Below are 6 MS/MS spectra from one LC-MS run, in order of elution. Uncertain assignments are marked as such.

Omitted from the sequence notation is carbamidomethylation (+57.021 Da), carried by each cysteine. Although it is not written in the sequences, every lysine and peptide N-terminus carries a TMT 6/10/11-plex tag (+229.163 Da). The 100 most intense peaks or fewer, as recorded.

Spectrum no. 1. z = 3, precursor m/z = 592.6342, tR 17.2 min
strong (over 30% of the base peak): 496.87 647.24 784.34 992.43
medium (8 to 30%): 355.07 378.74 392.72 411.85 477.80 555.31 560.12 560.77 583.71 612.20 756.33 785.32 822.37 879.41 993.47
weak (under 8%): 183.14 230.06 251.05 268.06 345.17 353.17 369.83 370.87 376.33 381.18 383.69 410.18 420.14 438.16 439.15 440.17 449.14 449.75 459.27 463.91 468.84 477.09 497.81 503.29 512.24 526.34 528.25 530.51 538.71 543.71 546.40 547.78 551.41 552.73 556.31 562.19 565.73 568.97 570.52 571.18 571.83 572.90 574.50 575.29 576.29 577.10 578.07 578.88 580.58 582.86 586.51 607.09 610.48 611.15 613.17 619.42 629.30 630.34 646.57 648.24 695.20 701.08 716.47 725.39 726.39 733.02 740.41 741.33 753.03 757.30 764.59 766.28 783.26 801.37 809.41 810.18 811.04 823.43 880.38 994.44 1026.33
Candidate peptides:
1. DGTSGHP[+15.9949]GPIGP[+15.9949]P[+15.9949]GPR: tentative
2. DGTSGHP[+15.9949]GPIGPP[+15.9949]GP[+15.9949]R: speculative
The peaks do not settle the modification site.
Assignments under the best match:
y10++ 496.87
b6+ 784.34
y10+ 992.43
b5+ 647.24
y6+ 612.20
b6++ 392.72
b8++ 477.80
y8++ 411.85
y8+ 822.37
b6+ isotope 785.32
y5+ 555.31
y10+ isotope 993.47
a6+ 756.33
y9+ 879.41
b10++ 582.86
y8+ isotope 823.43
y6+ isotope 613.17
b5+ isotope 648.24
b7++ 449.14
y5+ isotope 556.31
b11++ 611.15
y9+ isotope 880.38
y7+ 725.39
b14++ 753.03
y15++ 716.47
y7+ isotope 726.39

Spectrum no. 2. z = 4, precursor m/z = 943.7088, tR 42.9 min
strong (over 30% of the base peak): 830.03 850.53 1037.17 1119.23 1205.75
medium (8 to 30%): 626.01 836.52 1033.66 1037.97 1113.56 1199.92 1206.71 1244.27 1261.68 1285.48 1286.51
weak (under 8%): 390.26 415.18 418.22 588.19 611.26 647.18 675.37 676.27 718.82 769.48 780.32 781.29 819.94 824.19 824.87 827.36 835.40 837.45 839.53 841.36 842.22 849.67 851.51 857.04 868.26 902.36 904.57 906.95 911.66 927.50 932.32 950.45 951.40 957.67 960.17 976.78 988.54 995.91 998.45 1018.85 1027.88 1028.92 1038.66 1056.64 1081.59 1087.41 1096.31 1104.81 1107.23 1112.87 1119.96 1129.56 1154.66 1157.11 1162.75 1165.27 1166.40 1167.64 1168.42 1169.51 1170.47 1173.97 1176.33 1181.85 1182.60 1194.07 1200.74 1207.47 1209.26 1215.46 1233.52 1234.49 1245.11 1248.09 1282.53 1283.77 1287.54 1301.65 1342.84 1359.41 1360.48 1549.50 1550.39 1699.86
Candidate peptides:
1. GMP[+15.9949]GSPGGP[+15.9949]GNDGKPGPP[+15.9949]GSQGESGRP[+15.9949]GPP[+15.9949]GPSGPR: tentative
2. GMP[+15.9949]GSP[+15.9949]GGPGNDGKPGPP[+15.9949]GSQGESGRP[+15.9949]GP[+15.9949]PGPSGPR: speculative
The peaks do not settle the modification site.
Assignments under the best match:
y24+++ 830.03
y22++ 1037.17
b14++ 850.53
y34+++ 1119.23
b12+ 1285.48
b12+ isotope 1286.51
y31+++ 1033.66
y13++ 626.01
y24++ 1244.27
b35+++ 1199.92
b23++ 1261.68
b5+ 675.37
y20++ 960.17
y10+ 950.45
b2+ 418.22
y21++ 988.54
y10+ isotope 951.40
y19++ 911.66
y25++ 1301.65
b11+ 1170.47
a2+ 390.26
b14+ 1699.86
y8+ 780.32
b4+ 588.19
b5+ isotope 676.27

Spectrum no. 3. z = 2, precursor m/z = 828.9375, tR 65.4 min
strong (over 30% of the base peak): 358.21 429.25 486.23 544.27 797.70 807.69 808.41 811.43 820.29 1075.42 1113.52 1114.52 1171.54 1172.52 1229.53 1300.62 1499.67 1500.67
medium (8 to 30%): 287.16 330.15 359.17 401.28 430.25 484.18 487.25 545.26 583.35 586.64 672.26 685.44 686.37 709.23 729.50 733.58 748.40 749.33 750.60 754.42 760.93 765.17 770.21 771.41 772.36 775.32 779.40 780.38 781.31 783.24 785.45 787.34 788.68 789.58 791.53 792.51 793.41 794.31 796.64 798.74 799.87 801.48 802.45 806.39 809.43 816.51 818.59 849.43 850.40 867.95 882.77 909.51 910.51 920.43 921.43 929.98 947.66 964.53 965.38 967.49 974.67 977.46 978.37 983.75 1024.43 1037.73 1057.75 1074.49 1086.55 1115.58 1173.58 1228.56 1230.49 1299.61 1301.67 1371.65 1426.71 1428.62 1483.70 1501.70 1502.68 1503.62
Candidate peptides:
1. GAAGPPGATGFP[+15.9949]GAAGR: fair
Assignments:
b4+ 486.23
b8+ 808.41
b3+ 429.25
b11+ 1113.52
y13+ 1171.54
b2+ 358.21
y6+ 544.27
prec-H2O++ 820.29
y14+ 1228.56
y8+ 748.40
a2+ 330.15
b8+ isotope 809.43
y12+ 1074.49
b1+ 287.16
b3+ isotope 430.25
y8+ isotope 749.33
y9+ 849.43
y15+ 1299.61
y11+ 977.46
b9+ 909.51
y10+ 920.43
a3+ 401.28
b2+ isotope 359.17
b5+ 583.35

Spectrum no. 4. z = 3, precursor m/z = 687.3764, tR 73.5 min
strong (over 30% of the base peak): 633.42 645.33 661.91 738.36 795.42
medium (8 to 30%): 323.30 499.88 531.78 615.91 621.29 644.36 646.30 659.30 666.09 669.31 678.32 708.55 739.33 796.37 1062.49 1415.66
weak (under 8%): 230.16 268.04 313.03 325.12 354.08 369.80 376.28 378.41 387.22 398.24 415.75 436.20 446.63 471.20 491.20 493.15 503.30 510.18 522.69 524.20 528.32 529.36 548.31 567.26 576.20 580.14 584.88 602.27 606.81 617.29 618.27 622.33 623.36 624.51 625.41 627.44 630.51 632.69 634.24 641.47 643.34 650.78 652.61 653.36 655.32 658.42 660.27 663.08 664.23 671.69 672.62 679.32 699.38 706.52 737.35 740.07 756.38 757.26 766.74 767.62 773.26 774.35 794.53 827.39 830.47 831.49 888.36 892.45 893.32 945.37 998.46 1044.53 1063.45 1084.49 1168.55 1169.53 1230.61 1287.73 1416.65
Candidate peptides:
1. GP[+15.9949]AGPIGPP[+15.9949]GPAGQPGDK: fair
Assignments:
y4+ 645.33
b6+ 738.36
b7+ or y15++ 795.42
y12++ 661.91
y11++ 633.42
y4++ 323.30
y4+ isotope 646.30
b6+ isotope 739.33
y8++ 499.88
b14++ 708.55
b13++ 644.36
b12++ 615.91
b10+ 1062.49
b14+ 1415.66
b10++ 531.78
y6+ 830.47
b14+ isotope 1416.65
b8+ 892.45
y3+ 548.31
y8+ 998.46
y1+ 376.28
b3+ 471.20
y10++ 584.88
y2+ 491.20
y10+ 1168.55
b10-H2O+ 1044.53
b10+ isotope 1063.45
y5-NH3+ 756.38
b9++ 503.30
b8+ isotope 893.32
y10+ isotope 1169.53
y5++ 387.22
b12-H2O++ 606.81
y6+ isotope 831.49
b12+ 1230.61
b13+ 1287.73

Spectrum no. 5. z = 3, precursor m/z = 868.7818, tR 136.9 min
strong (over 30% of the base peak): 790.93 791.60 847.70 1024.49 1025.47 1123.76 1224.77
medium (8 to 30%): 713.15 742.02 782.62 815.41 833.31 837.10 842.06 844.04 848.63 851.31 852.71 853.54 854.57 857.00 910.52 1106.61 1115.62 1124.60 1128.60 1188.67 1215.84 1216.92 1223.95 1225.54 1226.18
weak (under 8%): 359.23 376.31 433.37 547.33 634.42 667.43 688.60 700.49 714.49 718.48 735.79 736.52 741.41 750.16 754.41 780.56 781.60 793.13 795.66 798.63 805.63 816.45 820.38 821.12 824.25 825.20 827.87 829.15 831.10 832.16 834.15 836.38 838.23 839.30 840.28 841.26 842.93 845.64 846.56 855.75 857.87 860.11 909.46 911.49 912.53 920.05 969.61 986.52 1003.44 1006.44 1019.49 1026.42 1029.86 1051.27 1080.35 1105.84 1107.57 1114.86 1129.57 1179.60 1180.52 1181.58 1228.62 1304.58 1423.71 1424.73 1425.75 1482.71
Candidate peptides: not identified

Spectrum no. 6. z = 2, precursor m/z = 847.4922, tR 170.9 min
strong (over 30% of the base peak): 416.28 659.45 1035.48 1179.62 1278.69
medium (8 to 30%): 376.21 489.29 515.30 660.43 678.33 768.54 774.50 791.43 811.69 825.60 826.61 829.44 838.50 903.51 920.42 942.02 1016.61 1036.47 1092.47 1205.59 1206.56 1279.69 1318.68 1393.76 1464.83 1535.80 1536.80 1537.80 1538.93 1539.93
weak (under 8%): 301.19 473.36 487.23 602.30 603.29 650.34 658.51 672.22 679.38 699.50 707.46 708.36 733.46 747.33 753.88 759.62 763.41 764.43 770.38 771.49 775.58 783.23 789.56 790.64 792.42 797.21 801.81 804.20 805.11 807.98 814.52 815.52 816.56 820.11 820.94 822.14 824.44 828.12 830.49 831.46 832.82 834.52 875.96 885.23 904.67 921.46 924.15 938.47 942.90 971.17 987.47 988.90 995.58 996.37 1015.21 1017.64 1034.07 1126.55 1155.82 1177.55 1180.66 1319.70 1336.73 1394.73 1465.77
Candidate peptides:
1. ADVYLEDGLIK: firm
Elemental formula: C72[13C]8H130N14[15N]2O23
Calculated mass: 1692.9704 Da
Error: -0.3 ppm
Explained intensity: 68%
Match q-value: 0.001
Protein: Dihydropyrimidinase-related protein 1 (Crmp1, P97427)
Taxon: Mus musculus
Assignments:
b7+ 1035.48
y4+ 659.45
b2+ 416.28
y8+ 1179.62
y9+ 1278.69
b10+ 1318.68
y1+ 376.21
b4+ 678.33
b9+ 1205.59
b6+ 920.42
b5+ 791.43
y7+ 1016.61
b3+ 515.30
y6+ 903.51
y5+ 774.50
b7+ isotope 1036.47
y2+ 489.29
y10+ 1393.76
y4+ isotope 660.43
b8+ 1092.47
y9+ isotope 1279.69
prec-H2O++ 838.50
b9+ isotope 1206.56
b10+ isotope 1319.70
y8+ isotope 1180.66
y5+ isotope 775.58
b5+ isotope 792.42
y7+ isotope 1017.64
a5+ 763.41
b6+ isotope 921.46
y6+ isotope 904.67
y3+ 602.30
a4+ 650.34
b1+ 301.19
b4+ isotope 679.38
a3+ 487.23
y10+ isotope 1394.73

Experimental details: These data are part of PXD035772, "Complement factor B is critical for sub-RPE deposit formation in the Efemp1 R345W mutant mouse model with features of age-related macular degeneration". Origin (species): Mus musculus. The enzyme used for digestion was trypsin. MS/MS on Orbitrap Fusion Lumos, fragmentation by CID. Low-resolution MS/MS; allow 0.5 m/z on fragment masses.